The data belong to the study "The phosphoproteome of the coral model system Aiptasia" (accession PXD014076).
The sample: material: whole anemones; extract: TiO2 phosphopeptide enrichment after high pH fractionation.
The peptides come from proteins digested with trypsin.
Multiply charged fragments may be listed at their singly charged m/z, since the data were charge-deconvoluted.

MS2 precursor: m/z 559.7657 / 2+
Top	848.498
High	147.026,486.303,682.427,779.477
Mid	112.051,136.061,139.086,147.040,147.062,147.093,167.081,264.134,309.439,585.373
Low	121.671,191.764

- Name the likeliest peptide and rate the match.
  1. GDS[Phospho]PPVPTLR [0.99]

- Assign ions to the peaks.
  - y4, 486.30
- y5, 585.37
- y6, 682.43
- y7, 779.48
- y8-H3PO4, 848.50

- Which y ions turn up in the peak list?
  y4, y5, y6 and y7.

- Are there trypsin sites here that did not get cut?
  No missed sites.